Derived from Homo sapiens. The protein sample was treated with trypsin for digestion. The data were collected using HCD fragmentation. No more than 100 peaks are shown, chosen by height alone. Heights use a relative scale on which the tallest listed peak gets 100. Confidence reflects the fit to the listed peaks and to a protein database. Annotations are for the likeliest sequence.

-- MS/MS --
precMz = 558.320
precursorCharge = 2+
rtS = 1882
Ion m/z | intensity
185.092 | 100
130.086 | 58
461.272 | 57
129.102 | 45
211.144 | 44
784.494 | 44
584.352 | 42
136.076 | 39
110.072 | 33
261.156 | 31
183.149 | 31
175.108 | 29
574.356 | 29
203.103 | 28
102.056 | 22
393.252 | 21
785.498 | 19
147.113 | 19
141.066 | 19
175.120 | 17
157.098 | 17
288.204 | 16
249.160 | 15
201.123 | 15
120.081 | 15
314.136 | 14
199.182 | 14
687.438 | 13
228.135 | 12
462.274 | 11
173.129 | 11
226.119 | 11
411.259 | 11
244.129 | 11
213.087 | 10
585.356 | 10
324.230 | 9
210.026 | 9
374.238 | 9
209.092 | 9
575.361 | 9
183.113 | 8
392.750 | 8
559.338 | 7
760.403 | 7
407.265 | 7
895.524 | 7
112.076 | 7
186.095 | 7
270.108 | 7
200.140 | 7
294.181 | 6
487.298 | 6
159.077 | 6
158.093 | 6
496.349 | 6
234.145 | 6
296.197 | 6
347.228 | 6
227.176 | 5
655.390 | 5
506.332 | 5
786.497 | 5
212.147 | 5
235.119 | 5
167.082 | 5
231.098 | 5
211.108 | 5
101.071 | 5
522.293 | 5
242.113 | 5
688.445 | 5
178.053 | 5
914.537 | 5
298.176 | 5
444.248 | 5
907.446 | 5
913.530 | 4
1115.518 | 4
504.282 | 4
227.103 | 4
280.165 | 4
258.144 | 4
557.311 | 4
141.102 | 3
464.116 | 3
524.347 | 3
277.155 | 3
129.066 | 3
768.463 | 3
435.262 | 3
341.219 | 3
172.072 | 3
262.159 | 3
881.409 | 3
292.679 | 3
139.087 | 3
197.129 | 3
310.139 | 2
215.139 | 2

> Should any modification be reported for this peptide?
No, none to report.

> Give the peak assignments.
102.06 -> imm E; 129.10 -> y1-H2O; 130.09 -> y1-NH3; 147.11 -> y1; 175.11 -> a2; 185.09 -> b2-H2O; 186.10 -> b2-H2O M+1; 203.10 -> b2; 244.13 -> y2-NH3; 261.16 -> y2; 262.16 -> y2 M+1; 314.14 -> b3-H2O; 324.23 -> internal-PLI; 374.24 -> y3; 392.75 -> y7 2+; 411.26 -> internal-PLIS; 444.25 -> y4-NH3; 461.27 -> y4; 462.27 -> y4 M+1; 524.35 -> internal-PLISL; 574.36 -> y5; 575.36 -> y5 M+1; 687.44 -> y6; 688.45 -> y6 M+1; 784.49 -> y7; 785.50 -> y7 M+1; 786.50 -> y7 M+2; 895.52 -> y8-H2O; 913.53 -> y8; 914.54 -> y8 M+1

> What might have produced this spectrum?
TTEPLISLNK
Reliability: 99%

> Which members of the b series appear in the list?
b2.

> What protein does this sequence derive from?
Hydrocephalus-inducing protein homolog (HYDIN, Q4G0P3), residues 4079 to 4088.